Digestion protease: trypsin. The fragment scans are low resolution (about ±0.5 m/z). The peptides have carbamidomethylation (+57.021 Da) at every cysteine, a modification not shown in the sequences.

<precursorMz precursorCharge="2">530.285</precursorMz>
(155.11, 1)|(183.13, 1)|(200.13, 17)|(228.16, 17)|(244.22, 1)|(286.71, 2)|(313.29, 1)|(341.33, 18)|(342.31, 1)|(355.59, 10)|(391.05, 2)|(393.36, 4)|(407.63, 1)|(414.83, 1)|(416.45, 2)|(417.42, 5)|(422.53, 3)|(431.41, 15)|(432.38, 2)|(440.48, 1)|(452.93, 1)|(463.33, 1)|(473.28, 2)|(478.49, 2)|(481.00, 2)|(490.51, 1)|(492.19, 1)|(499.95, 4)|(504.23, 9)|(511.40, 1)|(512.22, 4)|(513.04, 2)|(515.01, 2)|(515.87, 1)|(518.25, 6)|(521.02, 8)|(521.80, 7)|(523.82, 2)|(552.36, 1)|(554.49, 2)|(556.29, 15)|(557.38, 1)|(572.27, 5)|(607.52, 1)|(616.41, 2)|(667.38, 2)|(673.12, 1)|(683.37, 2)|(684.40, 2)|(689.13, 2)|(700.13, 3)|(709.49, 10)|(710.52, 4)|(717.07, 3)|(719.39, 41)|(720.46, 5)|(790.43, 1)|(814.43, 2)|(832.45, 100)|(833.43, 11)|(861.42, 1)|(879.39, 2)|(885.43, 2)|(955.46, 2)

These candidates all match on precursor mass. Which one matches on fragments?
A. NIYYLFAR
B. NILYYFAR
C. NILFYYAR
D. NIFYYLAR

It is B, NILYYFAR.

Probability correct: 99%
Assignments:
393.36 y3
556.29 y4
719.39 y5
832.45 y6
228.16 b2
341.33 b3
504.23 b4
667.38 b5
200.13 a2
557.38 y4 isotope
720.46 y5 isotope
833.43 y6 isotope